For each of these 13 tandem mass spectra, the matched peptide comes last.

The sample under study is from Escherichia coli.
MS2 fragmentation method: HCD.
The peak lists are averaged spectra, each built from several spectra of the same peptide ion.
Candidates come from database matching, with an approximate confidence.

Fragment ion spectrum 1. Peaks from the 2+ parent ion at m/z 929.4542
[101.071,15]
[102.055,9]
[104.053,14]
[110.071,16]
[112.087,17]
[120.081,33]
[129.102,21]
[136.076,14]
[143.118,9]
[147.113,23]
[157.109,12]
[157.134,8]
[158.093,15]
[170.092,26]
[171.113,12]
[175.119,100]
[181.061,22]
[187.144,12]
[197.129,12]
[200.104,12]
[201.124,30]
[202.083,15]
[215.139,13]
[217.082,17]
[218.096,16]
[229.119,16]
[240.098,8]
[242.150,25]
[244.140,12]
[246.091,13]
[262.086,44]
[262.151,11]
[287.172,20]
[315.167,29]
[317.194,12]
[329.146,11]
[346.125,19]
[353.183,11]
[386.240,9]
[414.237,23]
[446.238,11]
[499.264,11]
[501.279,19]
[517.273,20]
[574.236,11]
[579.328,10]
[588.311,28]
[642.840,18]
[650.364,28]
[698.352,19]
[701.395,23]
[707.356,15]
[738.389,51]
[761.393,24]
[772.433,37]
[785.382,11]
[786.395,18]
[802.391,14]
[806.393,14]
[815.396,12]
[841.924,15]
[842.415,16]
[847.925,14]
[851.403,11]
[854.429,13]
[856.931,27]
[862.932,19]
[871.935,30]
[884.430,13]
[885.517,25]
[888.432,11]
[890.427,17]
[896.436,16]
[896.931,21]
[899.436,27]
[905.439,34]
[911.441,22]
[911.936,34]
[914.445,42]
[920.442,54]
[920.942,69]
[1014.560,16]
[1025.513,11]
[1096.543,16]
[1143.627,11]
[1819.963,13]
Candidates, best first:
1. Q(pyro)LAGM(ox)SEQEIALAAEAAR (firm, 99%)
Mods: cyclisation to pyroglutamate on Q1 and oxidation on M5
Protein's organism: Escherichia coli
Peak identities: 175.119 y1 | 317.194 y3 | 446.238 y4 | 517.273 y5 | 588.311 y6 | 701.395 y7 | 772.433 y8 | 885.517 y9 | 1014.560 y10 | 353.183 b4 | 157.109 y1-H2O | 158.093 y1-NH3 | 499.264 y5-H2O | 197.129 a2 | 920.442 parent-H2O²⁺ | 920.942 parent-NH3²⁺ | 242.150 int LAG | 101.071 imm Q | 102.055 imm E | 104.053 imm M | 112.087 imm R-NH3

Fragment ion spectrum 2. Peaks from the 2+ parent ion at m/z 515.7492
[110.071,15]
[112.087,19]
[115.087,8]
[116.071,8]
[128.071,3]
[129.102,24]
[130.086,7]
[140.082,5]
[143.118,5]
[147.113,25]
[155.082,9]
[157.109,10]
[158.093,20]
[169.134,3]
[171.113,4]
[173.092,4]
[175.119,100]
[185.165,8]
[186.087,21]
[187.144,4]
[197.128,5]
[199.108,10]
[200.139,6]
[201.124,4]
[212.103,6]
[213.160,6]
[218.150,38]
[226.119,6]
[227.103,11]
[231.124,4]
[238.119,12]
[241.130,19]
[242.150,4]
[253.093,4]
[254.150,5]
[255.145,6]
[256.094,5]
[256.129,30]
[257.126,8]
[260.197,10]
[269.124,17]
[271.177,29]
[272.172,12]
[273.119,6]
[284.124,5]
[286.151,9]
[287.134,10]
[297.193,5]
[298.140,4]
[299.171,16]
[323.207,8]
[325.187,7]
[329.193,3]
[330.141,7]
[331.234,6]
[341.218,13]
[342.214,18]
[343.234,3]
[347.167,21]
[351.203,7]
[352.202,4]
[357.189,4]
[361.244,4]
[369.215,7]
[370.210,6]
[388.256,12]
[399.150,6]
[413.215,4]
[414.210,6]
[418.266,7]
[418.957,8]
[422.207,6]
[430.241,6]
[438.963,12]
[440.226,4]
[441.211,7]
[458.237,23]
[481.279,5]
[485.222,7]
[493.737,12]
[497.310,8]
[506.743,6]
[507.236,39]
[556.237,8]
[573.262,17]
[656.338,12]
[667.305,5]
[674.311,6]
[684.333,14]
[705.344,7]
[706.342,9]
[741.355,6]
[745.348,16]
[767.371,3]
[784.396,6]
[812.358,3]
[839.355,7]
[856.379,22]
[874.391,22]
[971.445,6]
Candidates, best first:
1. REATPEGDR (firm, 99%)
Mods: none
Protein's organism: Escherichia coli
Peak identities: 175.119 y1 | 347.167 y3 | 573.262 y5 | 287.134 y5²⁺ | 674.311 y6 | 745.348 y7 | 874.391 y8 | 286.151 b2 | 357.189 b3 | 458.237 b4 | 684.333 b6 | 741.355 b7 | 856.379 b8 | 157.109 y1-H2O | 158.093 y1-NH3 | 273.119 y2-NH3 | 330.141 y3-NH3 | 556.237 y5-NH3 | 269.124 b2-NH3 | 440.226 b4-H2O | 441.211 b4-NH3 | 667.305 b6-NH3 | 839.355 b8-NH3 | 329.193 a3 | 430.241 a4 | 656.338 a6 | 506.743 parent-H2O²⁺ | 507.236 parent-NH3²⁺ | 284.124 int PEG | 399.150 int PEGD | 112.087 imm R-NH3

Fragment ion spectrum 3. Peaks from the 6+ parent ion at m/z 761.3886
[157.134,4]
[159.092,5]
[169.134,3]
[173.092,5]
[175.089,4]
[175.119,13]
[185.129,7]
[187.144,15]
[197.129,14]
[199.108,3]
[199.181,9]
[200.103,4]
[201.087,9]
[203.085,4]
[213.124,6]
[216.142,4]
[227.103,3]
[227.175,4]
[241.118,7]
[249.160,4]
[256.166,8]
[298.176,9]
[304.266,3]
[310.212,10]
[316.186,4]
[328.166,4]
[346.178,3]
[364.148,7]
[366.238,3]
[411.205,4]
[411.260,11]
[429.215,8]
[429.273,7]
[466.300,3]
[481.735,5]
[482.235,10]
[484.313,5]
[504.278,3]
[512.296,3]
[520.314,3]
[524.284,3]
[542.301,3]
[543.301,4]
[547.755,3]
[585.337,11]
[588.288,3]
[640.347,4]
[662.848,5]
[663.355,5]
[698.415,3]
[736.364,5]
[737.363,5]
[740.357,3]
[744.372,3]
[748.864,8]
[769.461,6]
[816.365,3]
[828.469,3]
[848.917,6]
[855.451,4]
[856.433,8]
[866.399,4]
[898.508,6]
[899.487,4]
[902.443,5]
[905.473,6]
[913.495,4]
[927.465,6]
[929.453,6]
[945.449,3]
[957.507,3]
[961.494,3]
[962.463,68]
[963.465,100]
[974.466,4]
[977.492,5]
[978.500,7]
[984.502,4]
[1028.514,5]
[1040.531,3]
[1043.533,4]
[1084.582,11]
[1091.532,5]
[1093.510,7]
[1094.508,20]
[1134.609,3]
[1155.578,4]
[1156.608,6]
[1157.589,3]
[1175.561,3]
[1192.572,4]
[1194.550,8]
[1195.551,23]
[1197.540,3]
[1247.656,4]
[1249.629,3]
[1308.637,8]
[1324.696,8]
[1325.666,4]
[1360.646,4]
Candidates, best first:
1. QQSATIN(deam)QAWQTLRHPLM(ox)RAEYLLSLHGFDLASEQHTVR (good, 90%)
Mods: deamidation on N7 and oxidation on M18
Protein's organism: Escherichia coli
Peak identities: 175.119 y1 | 512.296 y4 | 640.347 y5 | 856.433 y7 | 927.465 y8 | 1040.531 y9 | 1155.578 y10 | 748.864 y13²⁺ | 848.917 y15²⁺ | 905.473 y16²⁺ | 1043.533 y18²⁺ | 744.372 b7 | 1308.637 b34³⁺ | 740.357 y13-NH3²⁺ | 1134.609 y20-H2O²⁺ | 159.092 imm W

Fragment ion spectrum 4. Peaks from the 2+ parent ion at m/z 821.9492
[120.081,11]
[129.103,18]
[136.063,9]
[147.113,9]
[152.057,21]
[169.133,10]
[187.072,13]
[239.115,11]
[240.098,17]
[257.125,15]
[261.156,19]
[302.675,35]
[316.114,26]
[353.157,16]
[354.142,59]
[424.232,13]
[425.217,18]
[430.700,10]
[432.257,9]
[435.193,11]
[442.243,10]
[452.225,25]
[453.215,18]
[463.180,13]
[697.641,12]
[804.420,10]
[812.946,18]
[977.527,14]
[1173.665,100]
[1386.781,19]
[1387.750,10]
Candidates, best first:
1. QQNVPVFLLGDREK (good, 90%)
Mods: none
Protein's organism: Escherichia coli
Peak identities: 147.113 y1 | 432.257 y3 | 1173.665 y10 | 1386.781 y12 | 257.125 b2 | 129.103 y1-H2O | 239.115 b2-H2O | 240.098 b2-NH3 | 353.157 b3-H2O | 354.142 b3-NH3 | 452.225 b4-H2O | 453.215 b4-NH3 | 812.946 parent-H2O²⁺ | 261.156 int FL | 442.243 int LGDR | 120.081 imm F

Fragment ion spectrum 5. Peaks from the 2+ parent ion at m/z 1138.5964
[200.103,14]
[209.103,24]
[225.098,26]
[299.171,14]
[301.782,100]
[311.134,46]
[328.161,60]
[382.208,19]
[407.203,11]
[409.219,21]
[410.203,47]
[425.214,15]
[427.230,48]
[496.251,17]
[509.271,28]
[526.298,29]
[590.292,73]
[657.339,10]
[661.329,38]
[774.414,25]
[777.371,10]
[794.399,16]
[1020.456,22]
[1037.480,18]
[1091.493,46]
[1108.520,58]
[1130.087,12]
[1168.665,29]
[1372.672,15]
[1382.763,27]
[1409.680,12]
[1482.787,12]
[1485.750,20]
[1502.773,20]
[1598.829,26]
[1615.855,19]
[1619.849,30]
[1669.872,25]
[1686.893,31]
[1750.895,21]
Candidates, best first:
1. QAQVVMHDQAPALIIAHSTVF (firm, 99%)
Mods: none
Protein's organism: Escherichia coli
Peak identities: 590.292 y5 | 661.329 y6 | 774.414 y7 | 1168.665 y11 | 1482.787 y14 | 1619.849 y15 | 1750.895 y16 | 200.103 b2 | 328.161 b3 | 427.230 b4 | 526.298 b5 | 657.339 b6 | 794.399 b7 | 1037.480 b9 | 1108.520 b10 | 1502.773 b14 | 1615.855 b15 | 1686.893 b16 | 311.134 b3-NH3 | 409.219 b4-H2O | 410.203 b4-NH3 | 509.271 b5-NH3 | 777.371 b7-NH3 | 1020.456 b9-NH3 | 1091.493 b10-NH3 | 1372.672 b13-NH3 | 1485.750 b14-NH3 | 1598.829 b15-NH3 | 1669.872 b16-NH3 | 1130.087 parent-NH3²⁺ | 209.103 int AH | 225.098 int HS | 299.171 int AQV | 425.214 int HSTV

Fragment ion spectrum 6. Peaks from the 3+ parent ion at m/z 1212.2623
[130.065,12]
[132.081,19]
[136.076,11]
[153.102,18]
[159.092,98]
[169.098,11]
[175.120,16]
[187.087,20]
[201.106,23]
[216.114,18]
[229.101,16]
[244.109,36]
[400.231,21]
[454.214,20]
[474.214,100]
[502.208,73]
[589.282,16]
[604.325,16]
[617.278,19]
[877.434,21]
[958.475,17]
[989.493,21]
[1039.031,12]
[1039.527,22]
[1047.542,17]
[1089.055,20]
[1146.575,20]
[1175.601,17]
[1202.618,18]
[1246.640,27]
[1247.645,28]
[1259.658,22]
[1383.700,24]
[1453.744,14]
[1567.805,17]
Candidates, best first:
1. Q(pyro)FGWPMGPAYLLDVVGIDTAHHAQAVMAAGFPQR (good, 90%)
Mods: cyclisation to pyroglutamate on Q1
Protein's organism: Escherichia coli
Peak identities: 175.120 y1 | 400.231 y3 | 604.325 y5 | 877.434 y8 | 1047.542 y10 | 1175.601 y11 | 1246.640 y12 | 1383.700 y13 | 989.493 y19²⁺ | 1039.031 y20²⁺ | 1202.618 y23²⁺ | 502.208 b4 | 474.214 a4 | 169.098 int PA | 201.106 int PM-CO | 216.114 int GW-CO | 229.101 int PM | 244.109 int GW | 454.214 int PMGPA | 617.278 int PMGPAY | 136.076 imm Y | 159.092 imm W | 1039.527 y20²⁺ isotope | 1247.645 y12 isotope

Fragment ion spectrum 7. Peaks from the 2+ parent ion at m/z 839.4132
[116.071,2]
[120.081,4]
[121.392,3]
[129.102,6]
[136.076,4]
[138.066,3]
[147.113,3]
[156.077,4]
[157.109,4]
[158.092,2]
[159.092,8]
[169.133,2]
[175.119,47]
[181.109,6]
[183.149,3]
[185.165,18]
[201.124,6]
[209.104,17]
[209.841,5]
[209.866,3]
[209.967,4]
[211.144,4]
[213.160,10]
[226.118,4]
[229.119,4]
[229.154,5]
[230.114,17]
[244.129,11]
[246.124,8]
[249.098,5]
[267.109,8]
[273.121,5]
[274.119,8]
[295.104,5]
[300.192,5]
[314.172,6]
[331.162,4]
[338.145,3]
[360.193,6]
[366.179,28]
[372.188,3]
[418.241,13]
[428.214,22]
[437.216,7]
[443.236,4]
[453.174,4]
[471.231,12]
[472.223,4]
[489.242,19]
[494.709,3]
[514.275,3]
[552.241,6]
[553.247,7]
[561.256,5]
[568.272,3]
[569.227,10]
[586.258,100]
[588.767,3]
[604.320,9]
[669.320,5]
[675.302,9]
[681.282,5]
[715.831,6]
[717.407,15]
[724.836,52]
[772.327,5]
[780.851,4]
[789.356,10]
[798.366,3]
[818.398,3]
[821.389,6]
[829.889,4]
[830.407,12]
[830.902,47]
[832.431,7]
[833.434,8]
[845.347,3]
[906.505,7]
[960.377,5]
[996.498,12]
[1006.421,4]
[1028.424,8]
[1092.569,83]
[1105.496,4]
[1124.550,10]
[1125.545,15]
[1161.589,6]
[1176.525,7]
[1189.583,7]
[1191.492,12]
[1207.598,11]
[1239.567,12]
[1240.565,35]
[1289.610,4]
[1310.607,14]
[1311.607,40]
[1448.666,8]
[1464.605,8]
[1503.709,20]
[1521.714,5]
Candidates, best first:
1. RANEN(deam)GESFVALVDR (firm, 99%)
Mods: deamidation on N5
Peak identities: 175.119 y1 | 906.505 y8 | 1092.569 y10 | 1207.598 y11 | 1521.714 y14 | 471.231 b4 | 586.258 b5 | 772.327 b7 | 1006.421 b9 | 1105.496 b10 | 553.247 b10²⁺ | 1176.525 b11 | 588.767 b11²⁺ | 1289.610 b12 | 1503.709 b14 | 157.109 y1-H2O | 158.092 y1-NH3 | 273.121 y2-NH3 | 372.188 y3-NH3 | 1189.583 y11-H2O | 569.227 b5-NH3 | 494.709 b9-H2O²⁺ | 443.236 a4 | 830.407 parent-H2O²⁺ | 830.902 parent-NH3²⁺ | 120.081 imm F

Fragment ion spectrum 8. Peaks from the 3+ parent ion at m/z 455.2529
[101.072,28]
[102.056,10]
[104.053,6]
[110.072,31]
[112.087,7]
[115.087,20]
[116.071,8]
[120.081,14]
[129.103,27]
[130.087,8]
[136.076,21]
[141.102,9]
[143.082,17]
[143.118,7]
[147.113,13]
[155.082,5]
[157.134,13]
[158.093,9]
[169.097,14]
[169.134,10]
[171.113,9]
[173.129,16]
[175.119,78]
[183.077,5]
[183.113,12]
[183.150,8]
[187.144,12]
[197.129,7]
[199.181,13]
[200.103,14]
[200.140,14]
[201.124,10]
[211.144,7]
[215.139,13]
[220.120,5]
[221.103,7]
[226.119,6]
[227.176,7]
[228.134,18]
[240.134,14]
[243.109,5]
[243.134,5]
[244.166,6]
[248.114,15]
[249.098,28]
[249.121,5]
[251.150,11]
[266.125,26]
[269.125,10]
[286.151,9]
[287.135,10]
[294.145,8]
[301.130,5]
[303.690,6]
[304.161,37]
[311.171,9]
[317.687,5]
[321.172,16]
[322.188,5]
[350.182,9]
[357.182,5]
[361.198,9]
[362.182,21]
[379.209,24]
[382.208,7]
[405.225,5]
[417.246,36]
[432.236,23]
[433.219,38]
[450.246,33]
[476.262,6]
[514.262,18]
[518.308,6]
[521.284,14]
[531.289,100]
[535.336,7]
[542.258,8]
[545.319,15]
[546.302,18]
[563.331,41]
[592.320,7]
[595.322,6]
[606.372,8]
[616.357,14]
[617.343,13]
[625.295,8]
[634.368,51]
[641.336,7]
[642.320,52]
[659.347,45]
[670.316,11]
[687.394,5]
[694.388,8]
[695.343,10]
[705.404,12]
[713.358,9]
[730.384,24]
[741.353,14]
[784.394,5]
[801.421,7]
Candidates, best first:
1. QHLALAAQNIER (firm, 99%)
Mods: none
Peak identities: 175.119 y1 | 304.161 y2 | 417.246 y3 | 531.289 y4 | 659.347 y5 | 730.384 y6 | 801.421 y7 | 266.125 b2 | 379.209 b3 | 450.246 b4 | 563.331 b5 | 634.368 b6 | 317.687 b6²⁺ | 705.404 b7 | 595.322 b11²⁺ | 158.093 y1-NH3 | 286.151 y2-H2O | 287.135 y2-NH3 | 514.262 y4-NH3 | 641.336 y5-H2O | 642.320 y5-NH3 | 321.172 y5-H2O²⁺ | 713.358 y6-NH3 | 357.182 y6-NH3²⁺ | 784.394 y7-NH3 | 248.114 b2-H2O | 249.098 b2-NH3 | 361.198 b3-H2O | 362.182 b3-NH3 | 432.236 b4-H2O | 433.219 b4-NH3 | 545.319 b5-H2O | 546.302 b5-NH3 | 616.357 b6-H2O | 617.343 b6-NH3 | 687.394 b7-H2O | 101.072 a1 | 535.336 a5 | 606.372 a6 | 115.087 int AA-CO | 143.082 int AA | 200.103 int AQ | 200.140 int NI-CO | 215.139 int IE-CO | 228.134 int NI | 243.109 int QN | 243.134 int IE | 251.150 int HL | 322.188 int HLA | 102.056 imm E | 110.072 imm H | 112.087 imm R-NH3 | 249.121 b2-H2O isotope

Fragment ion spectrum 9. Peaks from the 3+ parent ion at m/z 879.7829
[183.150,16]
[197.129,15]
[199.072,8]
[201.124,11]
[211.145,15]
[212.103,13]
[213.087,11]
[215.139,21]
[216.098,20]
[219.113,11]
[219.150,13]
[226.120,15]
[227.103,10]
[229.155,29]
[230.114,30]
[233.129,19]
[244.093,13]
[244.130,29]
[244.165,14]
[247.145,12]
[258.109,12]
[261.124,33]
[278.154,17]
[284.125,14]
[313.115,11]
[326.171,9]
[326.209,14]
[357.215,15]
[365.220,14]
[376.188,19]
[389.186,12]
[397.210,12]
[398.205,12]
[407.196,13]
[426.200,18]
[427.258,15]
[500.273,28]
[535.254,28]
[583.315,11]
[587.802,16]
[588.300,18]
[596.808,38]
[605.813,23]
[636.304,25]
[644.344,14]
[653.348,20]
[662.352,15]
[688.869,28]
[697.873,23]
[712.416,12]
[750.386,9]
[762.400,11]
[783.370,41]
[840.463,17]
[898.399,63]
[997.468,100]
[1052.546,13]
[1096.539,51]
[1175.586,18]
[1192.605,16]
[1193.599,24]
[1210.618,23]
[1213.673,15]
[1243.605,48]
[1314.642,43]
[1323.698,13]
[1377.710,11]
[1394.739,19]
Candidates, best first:
1. QSNLIRQPDGTIAFVVDFTGAEMK (firm, 99%)
Mods: none
Protein's organism: Escherichia coli
Peak identities: 278.154 y2 | 407.196 y3 | 535.254 y5 | 636.304 y6 | 783.370 y7 | 898.399 y8 | 997.468 y9 | 1096.539 y10 | 1243.605 y11 | 1314.642 y12 | 216.098 b2 | 712.416 b6 | 840.463 b7 | 1052.546 b9 | 1210.618 b11 | 605.813 b11²⁺ | 1323.698 b12 | 662.352 b12²⁺ | 1394.739 b13 | 697.873 b13²⁺ | 261.124 y2-NH3 | 389.186 y3-H2O | 199.072 b2-NH3 | 313.115 b3-NH3 | 426.200 b4-NH3 | 1192.605 b11-H2O | 1193.599 b11-NH3 | 596.808 b11-H2O²⁺ | 653.348 b12-H2O²⁺ | 1377.710 b13-NH3 | 688.869 b13-H2O²⁺ | 762.400 b14-H2O²⁺ | 197.129 int TI-H2O | 212.103 int TGA-H2O | 213.087 int PD | 215.139 int TI | 219.113 int AF | 219.150 int FV-CO | 226.120 int QP | 230.114 int TGA | 247.145 int FV | 258.109 int GAE

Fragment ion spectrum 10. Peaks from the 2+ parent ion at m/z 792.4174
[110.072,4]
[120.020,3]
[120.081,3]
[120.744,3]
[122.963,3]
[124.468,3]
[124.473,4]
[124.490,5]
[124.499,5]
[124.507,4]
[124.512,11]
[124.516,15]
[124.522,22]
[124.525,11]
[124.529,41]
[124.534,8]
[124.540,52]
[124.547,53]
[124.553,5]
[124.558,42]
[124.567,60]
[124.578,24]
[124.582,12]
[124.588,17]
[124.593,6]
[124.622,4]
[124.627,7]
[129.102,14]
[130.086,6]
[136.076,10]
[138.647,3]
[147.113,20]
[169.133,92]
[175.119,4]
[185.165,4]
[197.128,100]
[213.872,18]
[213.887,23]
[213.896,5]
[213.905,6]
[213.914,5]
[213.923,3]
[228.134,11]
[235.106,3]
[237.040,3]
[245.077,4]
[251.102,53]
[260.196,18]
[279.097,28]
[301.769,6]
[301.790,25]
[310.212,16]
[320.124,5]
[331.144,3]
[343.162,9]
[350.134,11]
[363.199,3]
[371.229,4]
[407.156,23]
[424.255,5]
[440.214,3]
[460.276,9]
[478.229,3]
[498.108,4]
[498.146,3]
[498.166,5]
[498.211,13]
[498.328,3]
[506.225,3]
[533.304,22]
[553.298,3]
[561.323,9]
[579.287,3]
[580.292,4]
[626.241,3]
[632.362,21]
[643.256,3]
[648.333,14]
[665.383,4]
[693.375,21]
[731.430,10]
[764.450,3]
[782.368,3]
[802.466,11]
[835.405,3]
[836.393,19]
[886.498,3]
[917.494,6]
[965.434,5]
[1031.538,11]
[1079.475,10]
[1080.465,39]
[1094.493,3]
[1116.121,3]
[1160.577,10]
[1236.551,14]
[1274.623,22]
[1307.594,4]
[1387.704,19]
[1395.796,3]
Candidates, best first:
1. PVINENDAVATAEIK (firm, 99%)
Mods: none
Protein's organism: Escherichia coli
Peak identities: 147.113 y1 | 260.196 y2 | 460.276 y4 | 561.323 y5 | 632.362 y6 | 731.430 y7 | 802.466 y8 | 917.494 y9 | 1031.538 y10 | 1160.577 y11 | 1274.623 y12 | 1387.704 y13 | 197.128 b2 | 310.212 b3 | 424.255 b4 | 553.298 b5 | 782.368 b7 | 129.102 y1-H2O | 130.086 y1-NH3 | 371.229 y3-H2O | 169.133 a2

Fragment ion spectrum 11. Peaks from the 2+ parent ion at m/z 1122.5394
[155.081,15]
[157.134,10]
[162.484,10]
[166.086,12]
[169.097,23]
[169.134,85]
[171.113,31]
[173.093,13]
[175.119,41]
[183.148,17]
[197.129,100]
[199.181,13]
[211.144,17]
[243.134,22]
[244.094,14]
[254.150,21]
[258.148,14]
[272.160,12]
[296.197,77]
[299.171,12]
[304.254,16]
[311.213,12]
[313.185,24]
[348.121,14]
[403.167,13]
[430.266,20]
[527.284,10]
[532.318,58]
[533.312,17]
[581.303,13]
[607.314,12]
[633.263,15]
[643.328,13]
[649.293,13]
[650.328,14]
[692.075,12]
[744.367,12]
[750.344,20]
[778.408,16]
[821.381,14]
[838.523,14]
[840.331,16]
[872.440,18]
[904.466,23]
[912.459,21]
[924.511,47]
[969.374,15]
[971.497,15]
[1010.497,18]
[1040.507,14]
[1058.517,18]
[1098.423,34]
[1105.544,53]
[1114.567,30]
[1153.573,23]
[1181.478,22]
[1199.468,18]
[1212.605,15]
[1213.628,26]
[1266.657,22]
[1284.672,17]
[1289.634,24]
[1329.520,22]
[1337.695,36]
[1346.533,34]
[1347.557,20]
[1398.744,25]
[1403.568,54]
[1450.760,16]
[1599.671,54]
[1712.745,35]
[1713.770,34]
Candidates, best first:
1. Q(pyro)EMSIMHEETFGPVLPVVAF (good, 90%)
Mods: cyclisation to pyroglutamate on Q1
Protein's organism: Escherichia coli
Peak identities: 166.086 y1 | 532.318 y5 | 840.331 b7 | 969.374 b8 | 1098.423 b9 | 1199.468 b10 | 1346.533 b11 | 1403.568 b12 | 1599.671 b14 | 1712.745 b15 | 1181.478 b10-H2O | 1329.520 b11-NH3 | 254.150 int GPV | 296.197 int PVV | 348.121 int EMS | 533.312 y5 isotope | 1347.557 b11 isotope | 1713.770 b15 isotope

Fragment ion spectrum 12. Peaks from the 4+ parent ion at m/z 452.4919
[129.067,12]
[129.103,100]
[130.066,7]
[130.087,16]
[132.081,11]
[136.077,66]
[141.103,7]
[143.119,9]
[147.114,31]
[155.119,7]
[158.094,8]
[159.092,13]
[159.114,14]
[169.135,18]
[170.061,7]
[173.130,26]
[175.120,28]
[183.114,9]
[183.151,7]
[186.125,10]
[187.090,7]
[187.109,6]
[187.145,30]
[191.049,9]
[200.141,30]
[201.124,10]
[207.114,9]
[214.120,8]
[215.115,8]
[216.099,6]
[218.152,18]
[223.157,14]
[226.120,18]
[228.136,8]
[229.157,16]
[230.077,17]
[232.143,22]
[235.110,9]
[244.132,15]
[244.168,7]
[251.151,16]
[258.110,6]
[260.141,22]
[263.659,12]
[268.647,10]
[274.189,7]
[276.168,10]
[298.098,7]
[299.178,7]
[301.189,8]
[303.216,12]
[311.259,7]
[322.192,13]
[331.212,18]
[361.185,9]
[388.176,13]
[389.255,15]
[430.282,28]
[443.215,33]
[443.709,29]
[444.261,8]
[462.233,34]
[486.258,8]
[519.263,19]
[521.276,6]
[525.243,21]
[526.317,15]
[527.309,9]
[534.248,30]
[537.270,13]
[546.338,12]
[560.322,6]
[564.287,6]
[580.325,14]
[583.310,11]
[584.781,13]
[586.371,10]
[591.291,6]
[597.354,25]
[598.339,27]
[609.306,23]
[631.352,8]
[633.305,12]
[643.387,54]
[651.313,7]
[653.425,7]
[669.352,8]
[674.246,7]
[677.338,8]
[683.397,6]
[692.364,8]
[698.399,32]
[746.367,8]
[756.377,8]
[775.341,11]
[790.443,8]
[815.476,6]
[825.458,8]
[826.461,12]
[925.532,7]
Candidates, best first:
1. QTHTLSVDNLTAHITR (good, 90%)
Mods: none
Protein's organism: Escherichia coli
Peak identities: 175.120 y1 | 276.168 y2 | 389.255 y3 | 526.317 y4 | 263.659 y4²⁺ | 597.354 y5 | 299.178 y5²⁺ | 698.399 y6 | 925.532 y8 | 158.094 y1-NH3 | 186.125 y3-H2O²⁺ | 580.325 y5-NH3 | 564.287 b5-NH3 | 651.313 b6-NH3

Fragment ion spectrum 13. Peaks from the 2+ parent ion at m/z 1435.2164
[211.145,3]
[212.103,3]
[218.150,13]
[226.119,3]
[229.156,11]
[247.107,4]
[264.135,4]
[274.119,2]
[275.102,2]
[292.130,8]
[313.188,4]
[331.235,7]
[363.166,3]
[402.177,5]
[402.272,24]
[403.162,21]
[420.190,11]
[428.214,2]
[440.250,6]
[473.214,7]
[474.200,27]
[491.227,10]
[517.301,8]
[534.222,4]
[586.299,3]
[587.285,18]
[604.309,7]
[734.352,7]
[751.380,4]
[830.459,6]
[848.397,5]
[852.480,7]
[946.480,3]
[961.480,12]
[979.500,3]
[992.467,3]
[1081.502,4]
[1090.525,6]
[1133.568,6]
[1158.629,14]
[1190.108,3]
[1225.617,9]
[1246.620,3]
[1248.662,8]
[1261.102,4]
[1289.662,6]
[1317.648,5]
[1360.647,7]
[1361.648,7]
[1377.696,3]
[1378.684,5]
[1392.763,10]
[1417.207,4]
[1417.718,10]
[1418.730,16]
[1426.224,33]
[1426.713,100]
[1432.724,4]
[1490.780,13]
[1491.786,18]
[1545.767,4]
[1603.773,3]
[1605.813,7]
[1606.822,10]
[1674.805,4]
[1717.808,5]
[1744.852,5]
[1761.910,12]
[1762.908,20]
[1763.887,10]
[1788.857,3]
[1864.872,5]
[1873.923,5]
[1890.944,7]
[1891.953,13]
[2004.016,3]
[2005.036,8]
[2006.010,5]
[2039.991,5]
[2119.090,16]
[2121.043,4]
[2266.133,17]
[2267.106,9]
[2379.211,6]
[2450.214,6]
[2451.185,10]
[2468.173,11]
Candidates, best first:
1. QYQALFN(deam)LEGVDLEFRDEALDAIAK (firm, 99%)
Mods: deamidation on N7
Protein's organism: Escherichia coli
Peak identities: 218.150 y2 | 331.235 y3 | 402.272 y4 | 517.301 y5 | 830.459 y8 | 1248.662 y11 | 1377.696 y12 | 1490.780 y13 | 1605.813 y14 | 1761.910 y16 | 1890.944 y17 | 2004.016 y18 | 2266.133 y20 | 1133.568 y20²⁺ | 2379.211 y21 | 1190.108 y21²⁺ | 1225.617 y22²⁺ | 1289.662 y23²⁺ | 292.130 b2 | 420.190 b3 | 491.227 b4 | 604.309 b5 | 751.380 b6 | 979.500 b8 | 2039.991 b17 | 2468.173 b21 | 1873.923 y17-NH3 | 274.119 b2-H2O | 275.102 b2-NH3 | 402.177 b3-H2O | 403.162 b3-NH3 | 473.214 b4-H2O | 474.200 b4-NH3 | 586.299 b5-H2O | 587.285 b5-NH3 | 734.352 b6-NH3 | 848.397 b7-H2O | 961.480 b8-H2O | 1090.525 b9-H2O | 1246.620 b11-H2O | 1361.648 b12-H2O | 1603.773 b14-H2O | 1261.102 b22-H2O²⁺ | 1317.648 b23-H2O²⁺ | 264.135 a2 | 1426.224 parent-H2O²⁺ | 1426.713 parent-NH3²⁺ | 313.188 int QAL | 363.166 int YQA | 1378.684 y12 isotope | 1491.786 y13 isotope | 1606.822 y14 isotope | 1762.908 y16 isotope | 1763.887 y16 2nd isotope | 1891.953 y17 isotope | 2267.106 y20 isotope